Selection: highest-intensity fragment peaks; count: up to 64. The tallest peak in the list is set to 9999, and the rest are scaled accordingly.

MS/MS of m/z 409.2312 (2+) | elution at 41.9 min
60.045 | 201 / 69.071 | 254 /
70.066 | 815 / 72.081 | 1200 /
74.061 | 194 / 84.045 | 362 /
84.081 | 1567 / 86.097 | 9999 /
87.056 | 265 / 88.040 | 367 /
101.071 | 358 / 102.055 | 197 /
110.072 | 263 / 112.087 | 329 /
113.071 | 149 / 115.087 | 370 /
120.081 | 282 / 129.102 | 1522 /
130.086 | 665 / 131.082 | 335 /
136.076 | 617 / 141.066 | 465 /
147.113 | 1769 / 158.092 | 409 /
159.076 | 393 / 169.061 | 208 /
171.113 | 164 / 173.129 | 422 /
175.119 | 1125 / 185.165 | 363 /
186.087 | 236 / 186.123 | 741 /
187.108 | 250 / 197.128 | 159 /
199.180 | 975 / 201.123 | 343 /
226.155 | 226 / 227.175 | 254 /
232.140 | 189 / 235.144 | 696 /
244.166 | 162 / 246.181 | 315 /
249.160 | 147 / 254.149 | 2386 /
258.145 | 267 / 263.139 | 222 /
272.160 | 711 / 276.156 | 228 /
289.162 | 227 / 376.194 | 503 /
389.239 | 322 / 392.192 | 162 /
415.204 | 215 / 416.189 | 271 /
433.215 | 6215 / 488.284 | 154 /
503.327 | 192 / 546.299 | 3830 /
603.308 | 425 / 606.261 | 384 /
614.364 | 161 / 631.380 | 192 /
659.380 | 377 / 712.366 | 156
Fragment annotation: 175.119: y1; 232.140: y2; 289.162: y3; 376.194: y4; 433.215: y5; 546.299: y6; 659.380: y7; 159.076: b2; 272.160: b3; 158.092: y1-NH3; 415.204: y5-H2O; 416.189: y5-NH3; 141.066: b2-H2O; 254.149: b3-H2O; 131.082: a2; 244.166: a3; 171.113: internal IG; 173.129: internal SI-CO; 199.180: internal II-CO; 201.123: internal SI; 227.175: internal II; 258.145: internal IGS; 60.045: S immonium; 86.097: L/I immonium; 112.087: R-NH3 immonium
Candidate: ASIIGSGGR
Confidence: confident
Not ruled out: none
Formula: C33H60N12O12
Calculated mass: 816.4454 Da
Source protein: Protein SCP160 (SCP160, P06105)
Residues: 190-198
Taxon: Saccharomyces cerevisiae
Stretches of unproven order: A1-S2

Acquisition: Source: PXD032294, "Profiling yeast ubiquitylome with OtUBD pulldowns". The sample is from Saccharomyces cerevisiae. Sample details: material: whole cell lysate, affinity pulldown eluate; medium: YPD; time: mid-exponential phase. Proteins were proteolysed with trypsin. Recorded on Q Exactive.